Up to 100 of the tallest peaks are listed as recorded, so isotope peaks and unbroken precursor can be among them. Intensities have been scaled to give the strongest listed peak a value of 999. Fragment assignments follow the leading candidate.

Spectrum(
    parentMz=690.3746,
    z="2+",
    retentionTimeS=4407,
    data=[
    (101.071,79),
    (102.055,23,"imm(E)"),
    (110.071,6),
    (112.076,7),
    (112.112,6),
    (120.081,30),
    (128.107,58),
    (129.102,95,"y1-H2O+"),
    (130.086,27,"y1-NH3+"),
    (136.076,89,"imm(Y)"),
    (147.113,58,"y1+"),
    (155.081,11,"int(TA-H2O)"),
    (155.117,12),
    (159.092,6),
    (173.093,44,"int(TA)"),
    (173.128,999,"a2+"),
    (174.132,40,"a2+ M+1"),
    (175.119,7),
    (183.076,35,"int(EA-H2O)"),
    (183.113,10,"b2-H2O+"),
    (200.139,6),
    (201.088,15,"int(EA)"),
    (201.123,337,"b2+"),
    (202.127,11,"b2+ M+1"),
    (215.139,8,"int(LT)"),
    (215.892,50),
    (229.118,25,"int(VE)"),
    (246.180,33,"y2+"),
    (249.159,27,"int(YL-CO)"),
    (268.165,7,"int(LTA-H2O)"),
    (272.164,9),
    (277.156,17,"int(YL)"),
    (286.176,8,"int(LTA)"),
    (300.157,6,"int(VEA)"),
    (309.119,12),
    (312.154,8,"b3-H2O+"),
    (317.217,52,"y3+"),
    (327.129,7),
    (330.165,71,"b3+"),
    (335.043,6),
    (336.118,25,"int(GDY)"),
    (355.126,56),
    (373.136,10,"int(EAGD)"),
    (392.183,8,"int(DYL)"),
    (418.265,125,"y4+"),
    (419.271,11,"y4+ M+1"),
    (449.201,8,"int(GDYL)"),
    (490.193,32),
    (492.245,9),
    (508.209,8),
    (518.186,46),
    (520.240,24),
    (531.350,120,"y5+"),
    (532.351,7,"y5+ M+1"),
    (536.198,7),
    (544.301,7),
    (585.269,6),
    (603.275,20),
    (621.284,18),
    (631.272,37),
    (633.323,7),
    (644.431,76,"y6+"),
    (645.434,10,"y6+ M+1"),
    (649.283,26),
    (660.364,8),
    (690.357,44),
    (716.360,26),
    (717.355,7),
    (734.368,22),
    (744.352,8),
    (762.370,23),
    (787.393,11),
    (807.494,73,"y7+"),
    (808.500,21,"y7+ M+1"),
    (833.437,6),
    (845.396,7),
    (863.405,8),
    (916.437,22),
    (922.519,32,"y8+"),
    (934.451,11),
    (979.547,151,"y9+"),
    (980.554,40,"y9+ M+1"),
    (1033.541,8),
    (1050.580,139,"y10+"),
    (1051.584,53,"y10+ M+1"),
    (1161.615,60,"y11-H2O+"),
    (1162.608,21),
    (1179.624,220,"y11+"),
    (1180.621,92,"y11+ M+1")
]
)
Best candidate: TVEAGDYLLTAVK - firm
Mods: none
Calculated mass: 1378.7344 Da
Explained intensity: 80%
Backbone bonds with an ion: 11 of 12
Source protein: PTS system sucrose-specific EIIBCA component (IGS65_003325, A0AAX1K4S7)
Protein's organism: Streptococcus mutans

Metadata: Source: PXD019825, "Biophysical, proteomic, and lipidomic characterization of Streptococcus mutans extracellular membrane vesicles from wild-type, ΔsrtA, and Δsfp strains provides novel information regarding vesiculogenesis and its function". Derived from Streptococcus mutans serotype C. The sample: material: cytoplasmic membrane; medium: Terleckyj defined medium; genotype: sfp deletion. The enzyme used for digestion was trypsin. What were the spectra measured on? Q Exactive HF.